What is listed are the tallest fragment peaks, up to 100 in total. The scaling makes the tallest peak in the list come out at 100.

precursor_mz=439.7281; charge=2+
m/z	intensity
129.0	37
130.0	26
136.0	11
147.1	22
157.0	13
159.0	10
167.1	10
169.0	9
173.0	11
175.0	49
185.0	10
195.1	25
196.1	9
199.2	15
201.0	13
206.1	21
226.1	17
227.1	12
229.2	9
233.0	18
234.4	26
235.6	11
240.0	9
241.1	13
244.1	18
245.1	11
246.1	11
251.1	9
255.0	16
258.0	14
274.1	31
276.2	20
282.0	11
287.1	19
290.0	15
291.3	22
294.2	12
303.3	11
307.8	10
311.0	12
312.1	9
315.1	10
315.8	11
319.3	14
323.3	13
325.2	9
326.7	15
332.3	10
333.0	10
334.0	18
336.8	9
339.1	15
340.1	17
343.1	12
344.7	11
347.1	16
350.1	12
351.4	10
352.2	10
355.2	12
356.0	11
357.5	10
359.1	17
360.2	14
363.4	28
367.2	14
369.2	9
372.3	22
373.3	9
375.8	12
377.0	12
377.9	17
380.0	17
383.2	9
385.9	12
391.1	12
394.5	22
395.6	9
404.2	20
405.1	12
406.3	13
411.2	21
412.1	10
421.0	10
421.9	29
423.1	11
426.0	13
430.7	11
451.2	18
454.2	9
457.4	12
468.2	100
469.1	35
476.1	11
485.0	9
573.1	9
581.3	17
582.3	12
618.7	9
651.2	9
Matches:
1) [-17.0265]-QDALGHVR, 0.98
Modified residues: ammonia loss on the N-terminus
Formula: C37H59N13O12
Error: +1.2 ppm
Source protein: 1-acyl-sn-glycerol-3-phosphate acyltransferase epsilon (Agpat5, Q9D1E8)
Residues whose order the peaks leave open: Q1-A3, G5-H6
Assigned peaks:
| m/z | ion |
|---|---|
| 157.0 | y1-H2O |
| 175.0 | y1 |
| 274.1 | y2 |
| 411.2 | y3 or b4 |
| 430.7 | precursor-H2O^2+ |
| 468.2 | y4 |
| 469.1 | y4 isotope |
| 581.3 | y5 |

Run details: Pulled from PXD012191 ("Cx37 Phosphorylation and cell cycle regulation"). The sample derives from Mus musculus. Recorded for this sample: strain: iRin37-WT (rat insulinoma cell line); material: cells, immunoprecipitated Cx37 gel band; genotype: doxycycline-inducible wild type Cx37; time: 24 h doxycycline induction; extract: Cx37 immunoprecipitation, in-gel trypsin digest. Data were collected on Orbitrap Fusion Lumos. Fragment tolerance: 0.5 m/z.